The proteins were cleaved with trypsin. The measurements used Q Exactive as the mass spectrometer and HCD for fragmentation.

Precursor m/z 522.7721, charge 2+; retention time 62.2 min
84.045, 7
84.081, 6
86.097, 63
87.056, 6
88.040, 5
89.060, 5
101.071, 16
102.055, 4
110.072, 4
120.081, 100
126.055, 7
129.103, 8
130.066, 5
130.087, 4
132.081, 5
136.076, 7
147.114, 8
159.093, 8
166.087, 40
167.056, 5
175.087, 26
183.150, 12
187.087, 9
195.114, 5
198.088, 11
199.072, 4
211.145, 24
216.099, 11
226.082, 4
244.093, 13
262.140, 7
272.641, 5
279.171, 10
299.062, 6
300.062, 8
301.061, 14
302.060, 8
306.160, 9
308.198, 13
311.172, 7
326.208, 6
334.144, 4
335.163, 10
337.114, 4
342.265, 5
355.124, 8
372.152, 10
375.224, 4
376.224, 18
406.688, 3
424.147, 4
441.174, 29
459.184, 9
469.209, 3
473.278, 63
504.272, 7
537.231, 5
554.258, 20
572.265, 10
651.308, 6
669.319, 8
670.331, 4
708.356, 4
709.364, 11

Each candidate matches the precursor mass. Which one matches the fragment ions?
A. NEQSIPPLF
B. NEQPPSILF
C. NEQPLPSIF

NEQSIPPLF, choice A. Matches (b and y ions) = 9 for A, 5 for B and 5 for C.

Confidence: very high
Peaks accounted for: y1+ 166.09, y2+ 279.17, y3+ 376.22, y4+ 473.28, b2+ 244.09, b3+ 372.15, b4+ 459.18, b5+ 572.27, b6+ 669.32, b2-H2O+ 226.08, b3-NH3+ 355.12, b4-H2O+ 441.17, b5-H2O+ 554.26, b6-H2O+ 651.31, a1+ 87.06, a2+ 216.10, internal IP-CO 183.15, internal PP 195.11, internal IP 211.15, internal IPP 308.20, imm. E-H2O 84.05, imm. L/I 86.10, imm. Q 101.07, imm. E 102.06, imm. F 120.08